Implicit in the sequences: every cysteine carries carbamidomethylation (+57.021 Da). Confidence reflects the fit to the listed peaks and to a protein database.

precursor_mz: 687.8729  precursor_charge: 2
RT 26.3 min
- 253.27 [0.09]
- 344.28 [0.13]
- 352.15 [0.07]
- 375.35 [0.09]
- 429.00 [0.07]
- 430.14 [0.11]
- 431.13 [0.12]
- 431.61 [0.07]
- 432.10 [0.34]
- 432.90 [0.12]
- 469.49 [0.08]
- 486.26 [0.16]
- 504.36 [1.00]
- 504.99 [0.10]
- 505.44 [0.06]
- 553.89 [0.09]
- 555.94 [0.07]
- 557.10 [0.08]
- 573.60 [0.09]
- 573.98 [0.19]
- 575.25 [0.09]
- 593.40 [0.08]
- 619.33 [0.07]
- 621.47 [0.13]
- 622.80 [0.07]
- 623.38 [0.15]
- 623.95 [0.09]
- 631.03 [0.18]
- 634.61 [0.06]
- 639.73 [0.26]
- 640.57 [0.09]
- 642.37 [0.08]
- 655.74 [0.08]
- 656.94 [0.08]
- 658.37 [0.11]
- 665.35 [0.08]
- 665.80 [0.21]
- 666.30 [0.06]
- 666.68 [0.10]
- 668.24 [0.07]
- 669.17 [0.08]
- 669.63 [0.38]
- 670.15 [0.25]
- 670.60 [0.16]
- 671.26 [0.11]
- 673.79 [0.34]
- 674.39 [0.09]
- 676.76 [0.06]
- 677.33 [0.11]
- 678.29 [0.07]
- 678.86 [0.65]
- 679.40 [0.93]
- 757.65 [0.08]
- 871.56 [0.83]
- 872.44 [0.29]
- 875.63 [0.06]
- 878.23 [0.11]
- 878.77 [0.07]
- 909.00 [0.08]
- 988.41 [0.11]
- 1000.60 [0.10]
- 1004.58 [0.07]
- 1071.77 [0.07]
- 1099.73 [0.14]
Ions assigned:
* 253.27 = b2-17
* 352.15 = b3-17
* 375.35 = y3
* 469.49 = a4
* 486.26 = y4-18
* 504.36 = y4
* 619.33 = y5
* 678.86 = prec-18^2
* 871.56 = b8
* 872.44 = b8 13C
* 1000.60 = b9
* 1071.77 = a10
* 1099.73 = b10
Rank 1: IRVQTSADEVTR
Probability correct: 0.99
Modifications: none
Formula: C56H99N19O21
Monoisotopic mass: 1373.7263 Da
Error: +3.6 ppm
Bond coverage: 4 of 11
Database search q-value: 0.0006
Order not shown by the fragments: I1-A7, T11-R12

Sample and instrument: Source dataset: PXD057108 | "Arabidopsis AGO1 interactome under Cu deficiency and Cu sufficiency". The sample comes from Arabidopsis thaliana. Recorded for this sample: strain: Col-0; material: seedlings; time: 12 days growth; extract: Strep-Tactin affinity purification of TST-AGO1 complexes. The protein sample was treated with trypsin for digestion. The peptide ions were fragmented by CID; the mass spectrometer was Orbitrap Fusion. Fragment tolerance: 0.5 m/z.